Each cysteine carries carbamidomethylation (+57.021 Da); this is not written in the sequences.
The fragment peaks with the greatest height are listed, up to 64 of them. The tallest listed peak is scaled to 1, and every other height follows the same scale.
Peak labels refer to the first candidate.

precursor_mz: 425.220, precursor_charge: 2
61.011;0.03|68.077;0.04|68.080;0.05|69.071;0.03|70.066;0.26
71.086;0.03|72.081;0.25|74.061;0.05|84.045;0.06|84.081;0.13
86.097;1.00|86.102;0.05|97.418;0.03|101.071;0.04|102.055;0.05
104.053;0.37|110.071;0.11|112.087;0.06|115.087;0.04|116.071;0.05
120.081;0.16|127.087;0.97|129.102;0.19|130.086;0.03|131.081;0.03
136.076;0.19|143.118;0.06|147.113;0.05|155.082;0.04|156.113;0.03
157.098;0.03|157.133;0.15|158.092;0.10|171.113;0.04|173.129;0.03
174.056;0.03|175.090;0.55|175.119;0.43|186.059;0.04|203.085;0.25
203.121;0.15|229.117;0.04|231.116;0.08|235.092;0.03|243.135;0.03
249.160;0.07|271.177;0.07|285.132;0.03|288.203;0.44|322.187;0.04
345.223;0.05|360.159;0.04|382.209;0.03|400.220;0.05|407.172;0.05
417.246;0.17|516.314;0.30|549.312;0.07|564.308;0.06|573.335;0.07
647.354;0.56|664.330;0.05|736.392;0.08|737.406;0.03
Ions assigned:
- 175.119: y_1
- 288.203: y_2
- 417.246: y_3
- 516.314: y_4
- 647.354: y_5
- 203.085: b_2
- 158.092: y_1-NH3
- 271.177: y_2-NH3
- 400.220: y_3-NH3
- 175.090: a_2
- 203.121: MV-CO internal
- 229.117: VE internal
- 231.116: MV internal
- 243.135: EI internal
- 360.159: MVE internal
- 72.081: immonium V
- 84.045: immonium E-H2O
- 86.097: immonium L/I
- 102.055: immonium E
- 104.053: immonium M
- 112.087: immonium R-NH3
Call: AMMVEIR
Probability: 0.99
Formula: C35H64N10O10S2 | Calculated mass: 848.4248 Da | Share of listed intensity explained: 58% | Observed mass: 848.425 Da

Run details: Proteins were cut into peptides with trypsin. Recorded with HCD fragmentation (instrument: Q Exactive).